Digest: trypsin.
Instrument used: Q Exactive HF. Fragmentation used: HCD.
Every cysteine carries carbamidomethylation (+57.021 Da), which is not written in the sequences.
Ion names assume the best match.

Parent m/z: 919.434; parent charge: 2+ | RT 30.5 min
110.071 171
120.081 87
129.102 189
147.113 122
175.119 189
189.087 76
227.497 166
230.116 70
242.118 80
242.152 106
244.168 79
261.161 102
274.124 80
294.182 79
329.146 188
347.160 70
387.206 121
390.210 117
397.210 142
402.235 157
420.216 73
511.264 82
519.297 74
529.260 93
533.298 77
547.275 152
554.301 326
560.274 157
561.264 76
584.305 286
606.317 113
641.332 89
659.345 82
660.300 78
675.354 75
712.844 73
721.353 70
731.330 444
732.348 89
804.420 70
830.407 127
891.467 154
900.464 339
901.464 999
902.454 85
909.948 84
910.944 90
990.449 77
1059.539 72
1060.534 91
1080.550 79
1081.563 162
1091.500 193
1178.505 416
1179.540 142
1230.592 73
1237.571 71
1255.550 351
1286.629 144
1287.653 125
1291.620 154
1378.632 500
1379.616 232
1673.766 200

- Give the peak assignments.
  y1 175.119; b2 189.087; b3-H2O 242.118; b4-H2O 329.146; b4 347.160; y3 390.210; b6-H2O 529.260; b6 547.275; y6 731.330; y7 830.407; y8 990.449; y9 1091.500; y10 1178.505; y11 1291.620; y12 1378.632

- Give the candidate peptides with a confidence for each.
  TSASISLSTCVPEDNTR - 99%

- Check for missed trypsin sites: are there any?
  Missed cleavages: none.